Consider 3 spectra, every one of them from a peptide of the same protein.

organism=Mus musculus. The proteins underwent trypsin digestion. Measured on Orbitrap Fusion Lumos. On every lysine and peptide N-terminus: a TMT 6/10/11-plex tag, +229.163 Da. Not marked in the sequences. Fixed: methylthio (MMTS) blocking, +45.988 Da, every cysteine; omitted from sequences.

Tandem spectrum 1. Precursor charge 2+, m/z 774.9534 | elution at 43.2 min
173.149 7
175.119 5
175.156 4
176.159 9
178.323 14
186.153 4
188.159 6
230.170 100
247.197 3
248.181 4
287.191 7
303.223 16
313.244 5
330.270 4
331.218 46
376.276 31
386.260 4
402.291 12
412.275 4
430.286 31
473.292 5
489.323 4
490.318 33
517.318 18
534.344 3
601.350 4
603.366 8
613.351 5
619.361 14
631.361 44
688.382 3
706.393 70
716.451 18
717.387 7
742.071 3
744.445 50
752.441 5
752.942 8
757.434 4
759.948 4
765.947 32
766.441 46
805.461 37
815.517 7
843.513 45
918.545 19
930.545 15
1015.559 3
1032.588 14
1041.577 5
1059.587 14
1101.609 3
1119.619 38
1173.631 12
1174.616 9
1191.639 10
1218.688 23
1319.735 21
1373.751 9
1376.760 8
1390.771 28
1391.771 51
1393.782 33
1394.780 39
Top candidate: TVSNLVSENK 0.99
Interpreted peaks: 230.170 (intact tag), 303.223 (a1), 331.218 (b1), 376.276 (y1), 402.291 (a2), 412.275 (b2-18), 430.286 (b2), 473.292 (y2-17), 489.323 (a3), 490.318 (y2), 517.318 (b3), 601.350 (y3-18), 603.366 (a4), 613.351 (b4-18), 619.361 (y3), 631.361 (b4), 688.382 (y4-18), 706.393 (y4), 716.451 (a5), 744.445 (b5), 765.947 (p-18^2), 766.441 (p-17^2), 805.461 (y5), 815.517 (a6), 843.513 (b6), 918.545 (y6), 930.545 (b7), 1015.559 (y7-17), 1032.588 (y7), 1041.577 (b8-18), 1059.587 (b8), 1101.609 (y8-18), 1119.619 (y8), 1173.631 (b9), 1218.688 (y9)

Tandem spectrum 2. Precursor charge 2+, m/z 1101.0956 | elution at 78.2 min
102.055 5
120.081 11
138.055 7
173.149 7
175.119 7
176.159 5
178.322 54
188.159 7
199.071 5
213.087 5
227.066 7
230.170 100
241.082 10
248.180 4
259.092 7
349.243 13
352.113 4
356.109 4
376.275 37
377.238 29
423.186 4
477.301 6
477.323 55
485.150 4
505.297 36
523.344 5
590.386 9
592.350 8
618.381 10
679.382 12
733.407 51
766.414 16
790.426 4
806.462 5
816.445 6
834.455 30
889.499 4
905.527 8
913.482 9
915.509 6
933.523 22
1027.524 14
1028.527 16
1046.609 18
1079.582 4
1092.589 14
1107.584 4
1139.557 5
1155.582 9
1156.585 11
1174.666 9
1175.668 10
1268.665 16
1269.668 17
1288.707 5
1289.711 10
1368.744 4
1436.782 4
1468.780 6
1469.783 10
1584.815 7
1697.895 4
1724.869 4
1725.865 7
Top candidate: FQLDTVLQNFSSDTK 0.99
Interpreted peaks: 120.081 (F immonium), 230.170 (intact tag), 349.243 (a1), 376.275 (y1), 377.238 (b1), 477.301 (a2), 477.323 (y2), 505.297 (b2), 590.386 (a3), 592.350 (y3), 618.381 (b3), 679.382 (y4), 733.407 (b4), 766.414 (y5), 806.462 (a5), 816.445 (b5-18), 834.455 (b5), 905.527 (a6), 913.482 (y6), 915.509 (b6-18), 933.523 (b6), 1027.524 (y7), 1028.527 (y7 13C), 1046.609 (b7), 1092.589 (p-17^2), 1155.582 (y8), 1156.585 (y8 13C), 1174.666 (b8), 1175.668 (b8 13C), 1268.665 (y9), 1269.668 (y9 13C), 1288.707 (b9), 1468.780 (y11), 1469.783 (y11 13C), 1724.869 (b13), 1725.865 (b13 13C)

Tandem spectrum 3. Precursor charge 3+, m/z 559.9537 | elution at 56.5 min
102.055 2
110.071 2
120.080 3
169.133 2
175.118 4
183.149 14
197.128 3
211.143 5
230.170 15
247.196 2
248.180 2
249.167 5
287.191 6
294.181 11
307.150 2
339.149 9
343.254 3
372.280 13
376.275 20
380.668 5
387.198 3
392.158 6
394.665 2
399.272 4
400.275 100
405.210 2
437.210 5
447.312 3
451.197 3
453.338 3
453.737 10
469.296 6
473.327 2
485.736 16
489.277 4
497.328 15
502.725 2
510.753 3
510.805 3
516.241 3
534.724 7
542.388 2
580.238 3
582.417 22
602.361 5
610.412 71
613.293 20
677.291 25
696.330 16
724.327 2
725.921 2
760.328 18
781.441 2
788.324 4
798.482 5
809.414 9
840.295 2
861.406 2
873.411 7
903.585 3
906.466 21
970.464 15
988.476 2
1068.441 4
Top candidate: GIPIPIT[+79.9663]PEM[+15.9949]ER 0.99
Interpreted peaks: 102.055 (E immonium), 175.118 (y1), 183.149 (internal-IP-28), 211.143 (internal-IP), 230.170 (intact tag), 287.191 (b1), 307.150 (y5-64^2), 339.149 (y5^2), 372.280 (a2), 380.668 (y6-98^2), 387.198 (y3-64), 392.158 (internal-PIT[+79.9663]), 400.275 (b2), 437.210 (y7-98^2), 451.197 (y3), 485.736 (y8-98^2), 497.328 (b3), 502.725 (y8-64^2), 516.241 (y4-64), 534.724 (y8^2), 580.238 (y4), 582.417 (a4), 610.412 (b4), 613.293 (y5-64), 677.291 (y5), 696.330 (y11^2), 760.328 (y6-98), 840.295 (y6-18), 873.411 (y7-98), 903.585 (b7-98), 970.464 (y8-98), 1068.441 (y8)

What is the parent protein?
Nebulin (Neb, A0A571BF58).